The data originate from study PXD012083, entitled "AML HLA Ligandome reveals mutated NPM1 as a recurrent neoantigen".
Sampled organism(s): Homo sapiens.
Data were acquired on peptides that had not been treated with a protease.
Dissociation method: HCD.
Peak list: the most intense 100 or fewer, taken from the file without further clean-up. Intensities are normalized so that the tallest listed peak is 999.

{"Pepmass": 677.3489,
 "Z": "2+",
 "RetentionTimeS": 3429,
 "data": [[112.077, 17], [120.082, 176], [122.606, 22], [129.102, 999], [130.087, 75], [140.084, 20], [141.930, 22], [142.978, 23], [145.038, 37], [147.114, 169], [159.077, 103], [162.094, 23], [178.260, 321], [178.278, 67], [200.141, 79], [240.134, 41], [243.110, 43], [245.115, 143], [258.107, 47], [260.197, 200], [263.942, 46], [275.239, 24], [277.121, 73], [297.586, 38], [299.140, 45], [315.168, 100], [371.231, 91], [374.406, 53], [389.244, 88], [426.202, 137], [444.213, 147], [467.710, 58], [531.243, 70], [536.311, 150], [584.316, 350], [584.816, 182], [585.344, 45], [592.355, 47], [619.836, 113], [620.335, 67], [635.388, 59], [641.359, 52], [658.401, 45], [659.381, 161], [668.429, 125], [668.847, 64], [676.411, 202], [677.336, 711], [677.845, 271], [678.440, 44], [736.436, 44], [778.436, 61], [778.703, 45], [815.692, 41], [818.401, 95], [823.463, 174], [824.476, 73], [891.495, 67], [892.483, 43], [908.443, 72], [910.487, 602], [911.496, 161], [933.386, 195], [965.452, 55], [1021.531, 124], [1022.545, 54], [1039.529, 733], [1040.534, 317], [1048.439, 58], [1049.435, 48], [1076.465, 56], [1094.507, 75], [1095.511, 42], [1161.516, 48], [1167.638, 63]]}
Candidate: DAKESSTVFELK
Confidence in the match: 0.99
Elemental formula: C59H96N14O22
Error: +0.7 ppm
Explained intensity: 63%
Observed mass: 1352.683 Da
Ions assigned: 147.11 [y1 +K] | 260.20 [y2 +L] | 389.24 [y3 +E] | 536.31 [y4 +F] | 635.39 [y5 +V] | 736.44 [y6 +T] | 823.46 [y7 +S] | 910.49 [y8 +S] | 1039.53 [y9 +E] | 1167.64 [y10 +K] | 584.32 [y10 2+] | 619.84 [y11 2+ +A] | 315.17 [b3 +DAK] | 444.21 [b4 +E] | 531.24 [b5 +S] | 818.40 [b8 +STV] | 965.45 [b9 +F] | 1094.51 [b10 +E] | 129.10 [y1-H2O] | 130.09 [y1-NH3] | 371.23 [y3-H2O] | 892.48 [y8-H2O] | 1021.53 [y9-H2O] | 426.20 [b4-H2O] | 159.08 [a2] | 668.85 [precursor-NH3 2+] | 200.14 [int(AK)] | 277.12 [int(FE)] | 120.08 [Imm-F] | 584.82 [y10 2+ isotope] | 620.34 [y11 2+ isotope] | 911.50 [y8 isotope] | 1040.53 [y9 isotope] | 1095.51 [b10 isotope]